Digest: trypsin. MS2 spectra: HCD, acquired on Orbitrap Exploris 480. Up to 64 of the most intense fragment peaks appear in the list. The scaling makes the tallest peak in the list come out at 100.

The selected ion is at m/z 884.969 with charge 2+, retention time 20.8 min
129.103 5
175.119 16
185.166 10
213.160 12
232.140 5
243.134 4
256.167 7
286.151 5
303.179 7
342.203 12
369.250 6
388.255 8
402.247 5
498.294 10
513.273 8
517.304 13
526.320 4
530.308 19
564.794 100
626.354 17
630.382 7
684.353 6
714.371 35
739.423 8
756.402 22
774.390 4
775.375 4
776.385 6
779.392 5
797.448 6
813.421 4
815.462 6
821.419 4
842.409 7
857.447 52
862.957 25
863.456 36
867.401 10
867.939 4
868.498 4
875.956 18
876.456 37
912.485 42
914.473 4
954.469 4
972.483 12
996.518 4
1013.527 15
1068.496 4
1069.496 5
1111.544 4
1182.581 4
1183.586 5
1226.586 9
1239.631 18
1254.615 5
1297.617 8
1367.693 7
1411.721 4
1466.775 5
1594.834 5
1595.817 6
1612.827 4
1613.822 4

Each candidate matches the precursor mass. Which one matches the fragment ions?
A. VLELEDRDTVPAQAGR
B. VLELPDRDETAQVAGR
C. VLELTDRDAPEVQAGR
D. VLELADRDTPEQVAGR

Option D: VLELADRDTPEQVAGR. b and y ions matched to peaks: 9 for A, 13 for B, 12 for C and 21 for D.

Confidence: secure, 99%
Assigned peaks: y1 at 175.119, a2 at 185.166, b2 at 213.160, y2 at 232.140, int. LE at 243.134, y3-NH3 at 286.151, y3 at 303.179, b3 at 342.203, y4 at 402.247, y5-NH3 at 513.273, b5 at 526.320, y5 at 530.308, y10^2 at 564.794, b12^2 at 684.353, y13^2 at 714.371, y7 at 756.402, b7 at 797.448, y8 at 857.447, parent-H2O^2 at 875.956, parent-NH3^2 at 876.456, b8 at 912.485, y9-H2O at 954.469, y9 at 972.483, b9-NH3 at 996.518, b9 at 1013.527, y10-NH3 at 1111.544, y11-NH3 at 1226.586, b11 at 1239.631, y12-NH3 at 1297.617, b12 at 1367.693, b13 at 1466.775, b15 at 1594.834